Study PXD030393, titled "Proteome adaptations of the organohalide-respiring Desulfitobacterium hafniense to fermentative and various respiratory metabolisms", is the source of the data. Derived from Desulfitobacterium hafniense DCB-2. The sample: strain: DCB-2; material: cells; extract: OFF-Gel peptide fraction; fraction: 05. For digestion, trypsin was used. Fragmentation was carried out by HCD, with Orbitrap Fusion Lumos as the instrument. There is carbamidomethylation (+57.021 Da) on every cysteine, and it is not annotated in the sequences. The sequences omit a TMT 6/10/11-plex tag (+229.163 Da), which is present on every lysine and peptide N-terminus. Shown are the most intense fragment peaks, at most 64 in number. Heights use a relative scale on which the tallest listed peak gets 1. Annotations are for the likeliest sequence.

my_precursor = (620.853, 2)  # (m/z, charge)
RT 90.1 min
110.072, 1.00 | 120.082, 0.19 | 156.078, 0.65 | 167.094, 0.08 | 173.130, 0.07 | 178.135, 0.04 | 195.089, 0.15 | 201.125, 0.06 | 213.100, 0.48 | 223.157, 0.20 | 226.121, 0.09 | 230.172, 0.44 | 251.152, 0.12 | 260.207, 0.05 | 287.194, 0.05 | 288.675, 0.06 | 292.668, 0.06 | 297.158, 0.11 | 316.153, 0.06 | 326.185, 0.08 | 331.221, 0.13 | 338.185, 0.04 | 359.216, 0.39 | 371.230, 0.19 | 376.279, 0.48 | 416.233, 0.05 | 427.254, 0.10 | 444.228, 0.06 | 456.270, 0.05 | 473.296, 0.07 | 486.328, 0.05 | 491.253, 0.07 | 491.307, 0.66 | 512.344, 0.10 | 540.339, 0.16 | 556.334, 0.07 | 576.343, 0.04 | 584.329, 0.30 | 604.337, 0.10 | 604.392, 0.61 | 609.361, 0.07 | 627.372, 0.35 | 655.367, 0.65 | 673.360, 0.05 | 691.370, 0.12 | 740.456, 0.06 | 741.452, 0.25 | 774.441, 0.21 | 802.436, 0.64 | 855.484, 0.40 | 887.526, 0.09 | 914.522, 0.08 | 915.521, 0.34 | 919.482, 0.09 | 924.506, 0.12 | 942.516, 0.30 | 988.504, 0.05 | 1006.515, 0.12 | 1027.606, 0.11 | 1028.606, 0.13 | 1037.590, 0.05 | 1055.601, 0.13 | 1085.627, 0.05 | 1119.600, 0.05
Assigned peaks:
m/z 156.078: y1 +H
m/z 213.100: y2 +G
m/z 326.185: y3 +L
m/z 359.216: b1 +E
m/z 456.270: b2 +P
m/z 584.329: b3 +Q
m/z 655.367: b4 +A
m/z 802.436: b5 +F
m/z 915.521: b6 +L
m/z 1028.606: b7 +L
m/z 1085.627: b8 +G
m/z 195.089: y2-H2O
m/z 331.221: a1
m/z 556.334: a3
m/z 627.372: a4
m/z 774.441: a5
m/z 887.526: a6
m/z 226.121: int PQ
m/z 297.158: int PQA
m/z 444.228: int PQAF
m/z 110.072: Imm-H
m/z 120.082: Imm-F
m/z 230.172: whole tag
Best match: EPQAFLLGH [almost certain]
Elemental formula: C55[13C]4H90N13[15N]O15
Calculated monoisotopic mass: 1239.6815 Da
Share of listed intensity explained: 54%
Bonds covered: 8 of 8
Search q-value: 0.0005
From protein: Electron transfer flavoprotein alpha/beta-subunit (Dhaf_2861, B8FXG5)
Residues: 90-98
Peptide ends: one end was not made by the enzyme